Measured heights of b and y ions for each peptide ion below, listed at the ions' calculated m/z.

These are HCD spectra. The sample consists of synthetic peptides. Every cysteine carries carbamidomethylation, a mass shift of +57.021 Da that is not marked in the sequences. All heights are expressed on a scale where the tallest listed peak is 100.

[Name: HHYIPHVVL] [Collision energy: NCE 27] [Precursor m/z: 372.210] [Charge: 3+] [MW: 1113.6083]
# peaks
132.102: 17 [y1]
231.170: 4 [y2]
275.125: 19 [b2]
276.140: 2 [b4(2+)]
324.666: 7 [b5(2+)]
393.196: 100 [b6(2+)]
438.188: 14 [b3]
442.730: 18 [b7(2+)]
492.264: 3 [b8(2+)]
551.273: 19 [b4]
564.350: 7 [y5]
648.325: 15 [b5]
785.384: 8 [b6]
//

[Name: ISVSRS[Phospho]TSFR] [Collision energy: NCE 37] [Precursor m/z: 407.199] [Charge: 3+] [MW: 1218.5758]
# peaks
175.119: 100 [y1]
201.123: 16 [b2]
322.187: 21 [y2]
409.219: 19 [y3]
460.703: 10 [y7(2+)]
510.267: 36 [y4]
553.753: 16 [y9(2+)]
//

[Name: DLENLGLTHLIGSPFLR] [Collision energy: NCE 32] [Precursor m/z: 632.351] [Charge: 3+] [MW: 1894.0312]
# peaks
175.119: 17 [y1]
229.118: 66 [b2]
266.666: 5 [y4(2+)]
288.203: 2 [y2]
358.161: 17 [b3]
472.204: 15 [b4]
520.306: 29 [y9(2+)]
532.324: 22 [y4]
570.830: 22 [y10(2+)]
585.288: 12 [b5]
610.338: 2 [b11(2+)]
619.356: 15 [y5]
627.372: 5 [y11(2+)]
655.883: 68 [y12(2+)]
676.378: 100 [y6]
712.425: 27 [y13(2+)]
769.446: 41 [y14(2+)]
789.462: 78 [y7]
833.967: 56 [y15(2+)]
902.546: 49 [y8]
1039.605: 22 [y9]
1140.652: 17 [y10]
1310.758: 7 [y12]
//

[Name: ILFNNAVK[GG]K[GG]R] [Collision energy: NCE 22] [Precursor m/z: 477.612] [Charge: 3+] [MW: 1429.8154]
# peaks
175.119: 2 [y1]
227.175: 14 [b2]
330.201: 1 [y3(2+)]
379.735: 1 [y4(2+)]
417.257: 2 [y2]
472.275: 4 [y6(2+)]
529.297: 7 [y7(2+)]
602.831: 100 [y8(2+)]
659.373: 41 [y9(2+)]
673.367: 1 [b6]
758.463: 4 [y4]
829.500: 2 [y5]
943.543: 1 [y6]
//

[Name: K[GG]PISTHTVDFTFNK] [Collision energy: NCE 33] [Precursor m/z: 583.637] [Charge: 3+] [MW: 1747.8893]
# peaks
147.113: 61 [y1]
261.156: 100 [y2]
328.674: 4 [y5(2+)]
340.198: 24 [b2]
389.714: 34 [b6(2+)]
408.224: 43 [y3]
440.238: 43 [b7(2+)]
453.282: 49 [b3]
489.772: 8 [b8(2+)]
509.272: 26 [y4]
547.285: 59 [b9(2+)]
554.775: 17 [y9(2+)]
620.820: 24 [b10(2+)]
648.815: 22 [y11(2+)]
656.340: 55 [y5]
671.344: 16 [b11(2+)]
705.357: 17 [y12(2+)]
744.878: 35 [b12(2+)]
753.883: 55 [y13(2+)]
771.367: 74 [y6]
778.421: 16 [b6]
801.899: 22 [b13(2+)]
870.436: 49 [y7]
971.483: 59 [y8]
978.537: 6 [b8]
1093.564: 5 [b9]
1108.542: 8 [y9]
1209.590: 8 [y10]
1296.622: 10 [y11]
//

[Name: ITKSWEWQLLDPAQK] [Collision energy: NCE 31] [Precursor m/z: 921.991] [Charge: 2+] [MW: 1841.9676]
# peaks
147.113: 4 [y1]
215.139: 3 [b2]
275.171: 7 [y2]
343.234: 4 [b3]
346.208: 4 [y3]
430.266: 10 [b4]
443.261: 100 [y4]
558.288: 16 [y5]
616.345: 3 [b5]
671.372: 8 [y6]
745.388: 6 [b6]
784.456: 10 [y7]
814.925: 11 [y13(2+)]
865.449: 7 [y14(2+)]
912.515: 8 [y8]
931.467: 4 [b7]
1059.526: 6 [b8]
1098.594: 17 [y9]
1172.610: 5 [b9]
1227.637: 12 [y10]
1285.694: 4 [b10]
1400.721: 19 [b11]
1413.716: 10 [y11]
1500.748: 13 [y12]
1568.811: 1 [b13]
1628.843: 1 [y13]
//

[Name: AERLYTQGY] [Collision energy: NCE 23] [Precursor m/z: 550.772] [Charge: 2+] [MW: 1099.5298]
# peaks
182.081: 39 [y1]
201.087: 3 [b2]
239.103: 79 [y2]
357.188: 7 [b3]
367.161: 12 [y3]
367.695: 2 [b6(2+)]
431.725: 9 [b7(2+)]
460.235: 19 [b8(2+)]
468.209: 16 [y4]
470.272: 8 [b4]
631.272: 4 [y5]
633.336: 50 [b5]
734.383: 35 [b6]
744.356: 3 [y6]
862.442: 100 [b7]
900.457: 5 [y7]
919.463: 43 [b8]
//

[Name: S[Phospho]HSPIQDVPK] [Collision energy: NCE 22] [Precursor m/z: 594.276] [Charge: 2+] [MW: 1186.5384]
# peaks
147.113: 4 [y1]
244.166: 100 [y2]
305.065: 42 [b2]
343.234: 28 [y3]
392.097: 39 [b3]
423.163: 2 [b7(2+)]
458.261: 8 [y4]
510.777: 3 [y9(2+)]
586.320: 3 [y5]
602.233: 3 [b5]
730.292: 5 [b6]
796.456: 77 [y7]
845.319: 23 [b7]
883.488: 55 [y8]
944.387: 56 [b8]
//

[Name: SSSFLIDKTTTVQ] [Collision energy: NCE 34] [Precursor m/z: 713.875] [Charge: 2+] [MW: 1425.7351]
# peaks
147.076: 100 [y1]
175.071: 11 [b2]
246.145: 24 [y2]
262.103: 12 [b3]
347.193: 2 [y3]
409.172: 12 [b4]
448.240: 2 [y4]
522.256: 14 [b5]
549.288: 2 [y5]
635.340: 4 [b6]
677.383: 5 [y6]
750.367: 1 [b7]
792.410: 12 [y7]
878.462: 1 [b8]
905.494: 11 [y8]
979.509: 4 [b9]
1018.578: 5 [y9]
1181.605: 2 [b11]
//